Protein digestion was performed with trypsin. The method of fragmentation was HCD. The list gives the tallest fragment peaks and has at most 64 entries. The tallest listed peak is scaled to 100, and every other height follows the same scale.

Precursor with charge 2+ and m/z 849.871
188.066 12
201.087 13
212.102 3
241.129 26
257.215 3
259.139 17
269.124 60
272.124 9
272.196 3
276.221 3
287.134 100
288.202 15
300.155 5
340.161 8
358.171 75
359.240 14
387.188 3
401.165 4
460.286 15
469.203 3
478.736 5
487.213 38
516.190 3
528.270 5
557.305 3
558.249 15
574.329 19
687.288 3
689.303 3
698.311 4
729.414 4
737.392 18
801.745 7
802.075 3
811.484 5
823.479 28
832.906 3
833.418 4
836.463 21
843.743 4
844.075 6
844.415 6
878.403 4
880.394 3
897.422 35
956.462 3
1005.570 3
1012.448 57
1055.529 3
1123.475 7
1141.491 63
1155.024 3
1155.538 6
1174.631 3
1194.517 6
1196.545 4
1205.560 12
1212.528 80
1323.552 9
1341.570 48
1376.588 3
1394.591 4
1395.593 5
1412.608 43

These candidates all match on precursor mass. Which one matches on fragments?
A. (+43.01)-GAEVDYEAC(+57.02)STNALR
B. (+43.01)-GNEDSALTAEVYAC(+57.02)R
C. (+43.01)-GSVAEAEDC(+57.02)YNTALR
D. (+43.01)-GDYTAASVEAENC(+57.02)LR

(C)

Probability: 0.99
Identified fragments: 188.066 is b2, 201.087 is int. AE, 259.139 is a3, 269.124 is b3-H2O, 272.124 is int. AEA, 287.134 is b3, 288.202 is y2, 300.155 is int. VAE, 340.161 is b4-H2O, 358.171 is b4, 359.240 is y3, 387.188 is int. SVAE, 401.165 is int. AEAE, 460.286 is y4, 469.203 is b5-H2O, 487.213 is b5, 557.305 is y5-NH3, 558.249 is b6, 574.329 is y5, 687.288 is b7, 737.392 is y6, 880.394 is y7-NH3, 897.422 is y7, 1012.448 is y8, 1123.475 is y9-H2O, 1141.491 is y9, 1194.517 is y10-H2O, 1212.528 is y10, 1323.552 is y11-H2O, 1341.570 is y11, 1394.591 is y12-H2O, 1395.593 is y12-NH3, 1412.608 is y12